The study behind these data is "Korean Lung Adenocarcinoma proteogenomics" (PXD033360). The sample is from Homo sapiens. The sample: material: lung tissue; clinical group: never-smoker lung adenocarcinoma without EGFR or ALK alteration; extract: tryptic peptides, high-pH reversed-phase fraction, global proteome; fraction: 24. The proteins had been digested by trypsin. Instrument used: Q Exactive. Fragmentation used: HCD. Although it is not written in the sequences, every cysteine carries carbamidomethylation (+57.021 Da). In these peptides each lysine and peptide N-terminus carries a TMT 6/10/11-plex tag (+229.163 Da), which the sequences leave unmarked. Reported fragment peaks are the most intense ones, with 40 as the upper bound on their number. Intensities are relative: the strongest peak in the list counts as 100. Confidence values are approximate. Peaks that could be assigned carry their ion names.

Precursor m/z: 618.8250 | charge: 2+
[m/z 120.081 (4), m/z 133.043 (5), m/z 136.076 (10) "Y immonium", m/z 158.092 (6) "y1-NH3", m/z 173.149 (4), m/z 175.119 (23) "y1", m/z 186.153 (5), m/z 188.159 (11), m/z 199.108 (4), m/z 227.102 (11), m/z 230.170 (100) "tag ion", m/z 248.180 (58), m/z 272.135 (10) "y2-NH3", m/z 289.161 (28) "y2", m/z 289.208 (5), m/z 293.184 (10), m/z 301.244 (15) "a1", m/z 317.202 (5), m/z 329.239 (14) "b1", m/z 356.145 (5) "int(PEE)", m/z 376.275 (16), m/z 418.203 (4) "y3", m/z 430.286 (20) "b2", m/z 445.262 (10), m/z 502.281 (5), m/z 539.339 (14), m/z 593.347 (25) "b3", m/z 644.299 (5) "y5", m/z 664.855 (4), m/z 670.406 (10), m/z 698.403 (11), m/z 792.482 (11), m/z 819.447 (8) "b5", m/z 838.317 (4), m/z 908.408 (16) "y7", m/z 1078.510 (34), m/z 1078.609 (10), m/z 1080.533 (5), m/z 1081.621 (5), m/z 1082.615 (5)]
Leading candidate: VTYPEENR
P(correct): 99%
Mods: only the fixed ones; Chemical formula: C51[13C]4H86N13[15N]O18; Mass error: +0.4 ppm; Bond coverage: 6 of 7; Protein match: Urea transporter 1 (SLC14A1, Q13336); Protein positions: 367-374; Precursor neutral mass: 1235.635 Da; Stretches of unproven order: P4-E5